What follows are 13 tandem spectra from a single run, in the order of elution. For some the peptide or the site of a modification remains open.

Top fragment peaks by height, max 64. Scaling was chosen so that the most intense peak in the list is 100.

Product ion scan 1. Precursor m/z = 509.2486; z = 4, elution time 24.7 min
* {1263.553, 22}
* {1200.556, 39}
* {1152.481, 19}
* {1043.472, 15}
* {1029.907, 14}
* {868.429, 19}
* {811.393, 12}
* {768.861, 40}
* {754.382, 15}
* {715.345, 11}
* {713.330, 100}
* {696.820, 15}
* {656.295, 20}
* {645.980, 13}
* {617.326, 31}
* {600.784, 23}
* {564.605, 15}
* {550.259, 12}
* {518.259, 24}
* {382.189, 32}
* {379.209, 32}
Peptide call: VMIHQPQTGC[+71.0371]GGHVEDVR
Estimated confidence: 40%
Assignments:
  379.21 internal IHQ
  382.19 internal MIH
  518.26 y4
  550.26 y10(2+)
  600.78 y11(2+)
  617.33 y5
  656.30 y12-NH3(2+)
  713.33 y13(2+)
  754.38 y6
  768.86 y14-NH3(2+)
  811.39 y7
  868.43 y8
  1200.56 y11
  1263.55 b12-NH3

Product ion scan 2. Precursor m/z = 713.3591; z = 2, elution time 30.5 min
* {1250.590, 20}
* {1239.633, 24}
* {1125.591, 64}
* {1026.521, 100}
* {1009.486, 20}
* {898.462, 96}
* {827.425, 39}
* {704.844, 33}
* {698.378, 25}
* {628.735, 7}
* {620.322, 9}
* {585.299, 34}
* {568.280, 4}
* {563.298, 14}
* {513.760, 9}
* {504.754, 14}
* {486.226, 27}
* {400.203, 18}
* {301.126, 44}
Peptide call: WNVQAEIVHC[+57.0215]R[+14.0157]
Estimated confidence: 90%
PTMs: carbamidomethylation on C10 and methylation on R11; Calculated monoisotopic mass: 1424.6983 Da; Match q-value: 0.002
Assignments:
  400.20 b3
  486.23 y3
  504.75 y8-H2O(2+)
  513.76 y8(2+)
  563.30 y9(2+)
  585.30 y4
  620.32 y10(2+)
  698.38 y5
  704.84 prec-NH3(2+)
  827.43 y6
  898.46 y7
  1009.49 y8-NH3
  1026.52 y8
  1125.59 y9
  1239.63 y10

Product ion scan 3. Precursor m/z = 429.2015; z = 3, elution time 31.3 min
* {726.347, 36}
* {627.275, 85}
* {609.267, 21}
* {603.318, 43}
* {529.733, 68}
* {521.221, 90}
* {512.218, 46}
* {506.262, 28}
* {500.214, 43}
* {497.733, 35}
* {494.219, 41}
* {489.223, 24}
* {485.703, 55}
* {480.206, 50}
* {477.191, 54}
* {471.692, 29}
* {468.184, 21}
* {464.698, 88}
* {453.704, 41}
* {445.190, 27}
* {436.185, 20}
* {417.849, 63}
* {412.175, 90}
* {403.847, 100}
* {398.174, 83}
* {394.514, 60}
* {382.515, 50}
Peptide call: NIANM[+15.9949]VPPFDK, carrying an aluminium ion in place of three protons (+23.958 Da) at an undetermined site
Estimated confidence: 40%
Assignments:
  485.70 y8-NH3(2+)
  494.22 y8(2+)
  497.73 y9-CH4SO(2+)
  512.22 y4-H2O
  521.22 y9-NH3(2+)
  529.73 y9(2+)
  609.27 y5-H2O
  627.28 y5
  726.35 y6

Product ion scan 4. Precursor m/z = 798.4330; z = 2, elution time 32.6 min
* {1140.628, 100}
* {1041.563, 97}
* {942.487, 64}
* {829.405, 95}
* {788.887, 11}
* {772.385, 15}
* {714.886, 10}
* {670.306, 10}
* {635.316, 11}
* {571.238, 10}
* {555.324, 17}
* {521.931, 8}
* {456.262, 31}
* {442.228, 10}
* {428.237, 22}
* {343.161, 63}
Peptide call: VENIVVIGHSACGGIK
Estimated confidence: 90%
PTMs: none; Calculated monoisotopic mass: 1594.8501 Da; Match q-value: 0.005
Assignments:
  343.16 b3
  555.32 b5
  635.32 y7
  772.39 y8
  829.41 y9
  942.49 y10
  1041.56 y11
  1140.63 y12

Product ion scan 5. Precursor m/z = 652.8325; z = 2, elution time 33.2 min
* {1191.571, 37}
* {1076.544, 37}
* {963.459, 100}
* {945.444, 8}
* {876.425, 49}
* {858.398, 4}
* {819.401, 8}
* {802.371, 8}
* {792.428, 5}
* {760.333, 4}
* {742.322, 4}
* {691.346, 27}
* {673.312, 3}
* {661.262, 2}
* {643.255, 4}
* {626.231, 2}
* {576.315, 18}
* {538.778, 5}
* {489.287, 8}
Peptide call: IDISGQN[+0.9840]SWVGK
Estimated confidence: 99%
PTMs: deamidation on N7; Calculated monoisotopic mass: 1303.6408 Da; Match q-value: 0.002
Assignments:
  489.29 y4
  538.78 y10(2+)
  576.32 y5
  691.35 y6
  802.37 y7-NH3
  819.40 y7
  876.43 y8
  945.44 y9-H2O
  963.46 y9
  1076.54 y10
  1191.57 y11

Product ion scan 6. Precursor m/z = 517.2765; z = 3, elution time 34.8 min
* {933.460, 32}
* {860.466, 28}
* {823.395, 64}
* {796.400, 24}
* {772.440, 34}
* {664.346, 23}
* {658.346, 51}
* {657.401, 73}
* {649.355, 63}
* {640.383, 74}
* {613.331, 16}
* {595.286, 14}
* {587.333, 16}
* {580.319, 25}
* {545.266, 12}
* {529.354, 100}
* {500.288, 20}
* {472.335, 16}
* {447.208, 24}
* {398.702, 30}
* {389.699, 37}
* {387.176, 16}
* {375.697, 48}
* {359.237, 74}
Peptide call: SFGVLIHDQGIALR with an aluminium ion in place of three protons (+23.958 Da) (unlocalised)
Estimated confidence: 90%
Assignments:
  359.24 y3
  389.70 y7-H2O(2+)
  398.70 y7(2+)
  447.21 b8(2+)
  472.34 y4
  529.35 y5
  580.32 y10(2+)
  640.38 y6-NH3
  649.36 y12-H2O(2+)
  657.40 y6
  658.35 y12(2+)
  796.40 y7
  933.46 y8

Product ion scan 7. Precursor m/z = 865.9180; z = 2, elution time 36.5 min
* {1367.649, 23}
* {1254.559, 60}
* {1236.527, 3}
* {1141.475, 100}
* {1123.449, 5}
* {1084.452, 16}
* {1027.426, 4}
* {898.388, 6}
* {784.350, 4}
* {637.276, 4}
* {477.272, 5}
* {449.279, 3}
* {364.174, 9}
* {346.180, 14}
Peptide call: YSIIIGGENFGC[+57.0215]GSSR[+14.0157]
Estimated confidence: 80%
Assignments:
  346.18 b3-H2O
  449.28 a4
  477.27 b4
  637.28 y6
  784.35 y7
  898.39 y8
  1027.43 y9
  1084.45 y10
  1141.48 y11
  1254.56 y12
  1367.65 y13

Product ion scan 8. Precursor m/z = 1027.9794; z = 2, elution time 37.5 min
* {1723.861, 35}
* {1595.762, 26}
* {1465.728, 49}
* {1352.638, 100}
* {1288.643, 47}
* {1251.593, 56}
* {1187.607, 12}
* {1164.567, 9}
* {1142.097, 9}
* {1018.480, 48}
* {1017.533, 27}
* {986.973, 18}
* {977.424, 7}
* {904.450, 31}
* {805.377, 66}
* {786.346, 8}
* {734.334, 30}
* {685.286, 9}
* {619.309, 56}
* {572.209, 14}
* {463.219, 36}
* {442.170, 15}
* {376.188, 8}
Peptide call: QMAEEITSM[+15.9949]LVADGVSNDK selected as M+1
Estimated confidence: 95%
PTMs: oxidation on M9; Calculated monoisotopic mass: 2052.9344 Da; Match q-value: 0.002
Assignments:
  376.19 y3
  442.17 b4-H2O
  463.22 y4
  572.21 b5-NH3
  619.31 y6
  685.29 b6-NH3
  734.33 y7
  786.35 b7-NH3
  805.38 y8
  904.45 y9
  1017.53 y10
  1018.48 prec-H2O(2+)
  1164.57 y11
  1187.61 y12-CH4SO
  1251.59 y12
  1288.64 y13-CH4SO
  1352.64 y13
  1465.73 y14

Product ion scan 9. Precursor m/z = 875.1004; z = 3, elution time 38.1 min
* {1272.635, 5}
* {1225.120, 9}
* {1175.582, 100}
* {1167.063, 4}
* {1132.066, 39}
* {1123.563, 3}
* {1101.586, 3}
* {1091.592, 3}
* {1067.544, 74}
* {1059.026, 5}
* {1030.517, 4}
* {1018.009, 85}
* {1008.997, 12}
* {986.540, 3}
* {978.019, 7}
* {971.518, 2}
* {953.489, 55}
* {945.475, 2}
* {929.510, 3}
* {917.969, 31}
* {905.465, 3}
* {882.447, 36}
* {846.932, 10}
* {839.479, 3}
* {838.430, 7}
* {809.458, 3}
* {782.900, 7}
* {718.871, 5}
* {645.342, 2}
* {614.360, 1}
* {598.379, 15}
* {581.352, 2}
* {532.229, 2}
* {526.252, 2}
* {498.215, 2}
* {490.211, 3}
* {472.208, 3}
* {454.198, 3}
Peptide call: SSVSEVEAAAQQFNGYELDGRPLR
Estimated confidence: 99%
PTMs: none; Calculated monoisotopic mass: 2622.2674 Da; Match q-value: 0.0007
Assignments:
  472.21 b5-H2O
  581.35 y5-NH3
  598.38 y5
  645.34 y11(2+)
  718.87 y12(2+)
  782.90 y13(2+)
  846.93 y14(2+)
  882.45 y15(2+)
  917.97 y16(2+)
  953.49 y17(2+)
  1009.00 y18-H2O(2+)
  1018.01 y18(2+)
  1059.03 y19-NH3(2+)
  1067.54 y19(2+)
  1132.07 y20(2+)
  1167.06 y21-NH3(2+)
  1175.58 y21(2+)
  1225.12 y22(2+)
  1272.64 y11-NH3

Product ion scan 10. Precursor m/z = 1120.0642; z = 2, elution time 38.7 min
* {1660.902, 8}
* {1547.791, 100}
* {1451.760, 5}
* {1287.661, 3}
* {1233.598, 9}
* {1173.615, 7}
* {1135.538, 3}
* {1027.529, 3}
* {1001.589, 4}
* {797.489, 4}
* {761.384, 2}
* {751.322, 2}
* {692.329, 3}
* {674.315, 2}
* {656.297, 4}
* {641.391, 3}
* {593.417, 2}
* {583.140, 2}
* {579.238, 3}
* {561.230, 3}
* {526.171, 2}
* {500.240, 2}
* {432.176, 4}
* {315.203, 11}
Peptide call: TNTDFLPYNGDGFK[+27.9949]VQVPAK
Estimated confidence: 40%
Assignments:
  315.20 y3
  432.18 b4
  561.23 b5-H2O
  579.24 b5
  641.39 y6
  674.32 b6-H2O
  692.33 b6
  797.49 y7
  1001.59 y9
  1173.62 y11
  1287.66 y12
  1547.79 y14
  1660.90 y15

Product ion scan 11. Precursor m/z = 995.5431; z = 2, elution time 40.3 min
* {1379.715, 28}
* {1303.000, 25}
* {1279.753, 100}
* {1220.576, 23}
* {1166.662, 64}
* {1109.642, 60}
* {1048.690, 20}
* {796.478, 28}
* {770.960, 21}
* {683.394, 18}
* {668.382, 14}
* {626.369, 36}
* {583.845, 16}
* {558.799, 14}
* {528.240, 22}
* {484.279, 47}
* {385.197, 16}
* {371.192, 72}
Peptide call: AVEAIKPGMVLGLGTGSTAAF
Estimated confidence: 80%
Assignments:
  371.19 b4
  484.28 b5
  583.85 b12(2+)
  1109.64 b11
  1166.66 b12
  1279.75 b13

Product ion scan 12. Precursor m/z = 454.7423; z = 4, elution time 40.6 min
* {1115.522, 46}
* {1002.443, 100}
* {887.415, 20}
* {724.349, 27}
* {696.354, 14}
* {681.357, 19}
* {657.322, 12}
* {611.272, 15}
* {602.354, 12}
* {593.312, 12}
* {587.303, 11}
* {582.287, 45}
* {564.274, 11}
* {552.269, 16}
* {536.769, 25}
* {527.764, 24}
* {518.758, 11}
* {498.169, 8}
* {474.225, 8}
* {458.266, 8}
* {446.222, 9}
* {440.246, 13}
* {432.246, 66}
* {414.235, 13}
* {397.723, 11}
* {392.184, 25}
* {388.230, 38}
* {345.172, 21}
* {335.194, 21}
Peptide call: LLSSGELYDIVGIPTSK, carrying an aluminium ion in place of three protons (+23.958 Da) at an undetermined site
Estimated confidence: 90%
Assignments:
  335.19 y3
  392.18 internal LYD
  414.24 y4-H2O
  432.25 y4
  458.27 b5
  602.35 y6
  611.27 b6
  696.35 a7
  724.35 b7
  887.42 b8
  1002.44 b9
  1115.52 b10

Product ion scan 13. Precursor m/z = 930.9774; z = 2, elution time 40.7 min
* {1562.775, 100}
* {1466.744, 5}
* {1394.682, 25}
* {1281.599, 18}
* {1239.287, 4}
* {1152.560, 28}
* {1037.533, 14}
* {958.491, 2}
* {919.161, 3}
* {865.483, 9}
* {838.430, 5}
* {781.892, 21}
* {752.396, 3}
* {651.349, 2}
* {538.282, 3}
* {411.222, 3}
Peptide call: GQIPALEDGDLTLFESR
Estimated confidence: 99%
PTMs: none; Calculated monoisotopic mass: 1859.9265 Da; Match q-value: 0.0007
Assignments:
  651.35 y5
  752.40 y6
  781.89 y14(2+)
  838.43 y15(2+)
  865.48 y7
  1037.53 y9
  1152.56 y10
  1281.60 y11
  1394.68 y12
  1562.78 y14

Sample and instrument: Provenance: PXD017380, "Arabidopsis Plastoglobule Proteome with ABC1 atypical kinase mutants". The specimen is from Arabidopsis thaliana. Conditions of this sample: strain: Col-0; time: 2.5 weeks growth; medium: soil, 16 hour photoperiod. Protease: trypsin. The data come from Q Exactive.